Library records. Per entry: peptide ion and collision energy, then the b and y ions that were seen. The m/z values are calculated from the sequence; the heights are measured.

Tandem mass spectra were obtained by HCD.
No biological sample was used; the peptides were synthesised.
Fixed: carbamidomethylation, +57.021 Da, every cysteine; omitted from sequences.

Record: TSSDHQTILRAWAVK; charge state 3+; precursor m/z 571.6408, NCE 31
147.113 706 y1
159.113 10 y3++
189.087 352 b2
246.181 168 y2
317.218 66 y3
365.722 18 y6++
391.146 58 b4
422.264 13 y7++
478.806 26 y8++
528.205 73 b5
529.329 103 y9++
570.294 70 b10++
574.335 36 y5
593.359 225 y10++
605.812 171 b11++
656.263 64 b6
661.888 463 y11++
698.852 262 b12++
719.402 240 y12++
730.436 24 y6
734.371 999 b13++
757.311 34 b7
762.918 839 y13++
783.905 373 b14++
806.434 286 y14++
843.520 40 y7
870.395 26 b8
956.604 36 y8
983.479 13 b9
1057.652 62 y9
1139.580 10 b10
1185.710 38 y10
1210.617 20 b11
1467.734 15 b13

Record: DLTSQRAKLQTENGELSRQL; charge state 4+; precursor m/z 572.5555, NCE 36
132.102 297 y1
229.118 296 b2
252.150 18 y4++
260.160 38 y2
308.692 105 y5++
330.166 71 b3
416.262 97 y3
450.749 18 b8++
503.294 999 y4
507.291 63 b9++
529.621 22 y14+++
616.378 708 y5
624.341 27 y16+++
653.352 41 y17+++
686.365 90 b12++
687.035 48 y18+++
701.358 66 b6
743.386 82 b13++
745.420 144 y6
771.897 64 b14++
772.395 136 b7
802.442 115 y7
836.418 58 b15++
900.490 63 b8
916.485 59 y8

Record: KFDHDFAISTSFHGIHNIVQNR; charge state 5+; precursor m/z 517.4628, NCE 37
175.119 447 y1
289.162 125 y2
322.145 145 b5++
391.198 64 b3
395.680 135 b6++
417.220 637 y3
431.198 233 b7++
440.741 98 y7++
487.740 58 b8++
516.289 999 y4
525.794 115 y9++
528.257 80 b4
594.323 246 y10++
614.297 60 b16+++
629.373 224 y5
643.283 186 b5
711.373 83 y12++
743.416 315 y6
795.870 83 b14++
805.413 178 y14++
861.389 199 b7
880.475 477 y7
974.473 73 b8
993.559 222 y8
1050.580 180 y9

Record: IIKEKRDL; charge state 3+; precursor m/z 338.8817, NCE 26
132.102 14 y1
227.175 22 b2
266.166 16 y4++
394.735 729 y6++
403.230 28 y3
442.272 35 b7++
451.277 999 y7++
531.325 132 y4
660.367 430 y5
788.462 106 y6

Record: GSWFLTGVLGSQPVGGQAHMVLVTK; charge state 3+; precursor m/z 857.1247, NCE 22
147.113 75 y1
248.160 45 y2
331.140 109 b3
347.229 46 y3
478.208 113 b4
570.813 52 y11++
591.293 133 b5
668.874 165 y13++
692.340 200 b6
749.362 71 b7
776.419 264 y15++
804.930 999 y16++
848.430 374 b8
861.472 659 y17++
911.006 213 y18++
939.517 522 y19++
961.514 199 b9
990.041 629 y20++
1018.536 109 b10
1046.583 303 y21++
1120.117 166 y22++

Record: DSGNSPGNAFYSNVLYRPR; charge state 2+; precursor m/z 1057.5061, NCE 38
175.119 480 y1
203.066 120 b2
272.172 866 y2
374.131 81 b4
461.163 155 b5
591.336 98 y4
693.370 116 y11++
704.420 110 y5
800.317 73 b9
827.428 757 y14++
870.944 350 y15++
999.993 999 y18++
1004.564 93 y8
1314.695 105 y10

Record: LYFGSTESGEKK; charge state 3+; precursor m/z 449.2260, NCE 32
147.113 999 y1
275.208 280 y2
277.155 165 b2
389.701 120 y7++
433.217 218 y8++
461.272 195 y4
461.727 350 y9++
535.262 600 y10++
548.304 596 y5
677.346 213 y6
778.394 280 y7
865.426 363 y8
922.448 961 y9

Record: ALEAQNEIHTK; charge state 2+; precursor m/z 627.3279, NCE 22
147.113 96 y1
185.128 509 b2
248.160 276 y2
314.171 330 b3
314.177 330 y5++
385.219 460 y3
435.227 8 y7++
470.746 199 y8++
498.303 179 y4
513.267 113 b5
535.267 999 y9++
591.809 201 y10++
741.389 355 y6
756.352 103 b7
869.436 408 b8
869.448 408 y7
940.485 534 y8
1006.495 202 b9
1069.527 356 y9
1107.543 75 b10

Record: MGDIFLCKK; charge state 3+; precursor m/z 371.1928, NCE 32
147.113 194 y1
189.069 62 b2
218.123 26 y3++
274.665 31 y4++
275.208 509 y2
304.096 333 b3
348.199 183 y5++
404.741 158 y6++
417.180 20 b4
435.238 999 y3
462.255 46 y7++
490.765 89 y8++
548.323 832 y4
564.249 6 b5
695.391 949 y5
808.475 81 y6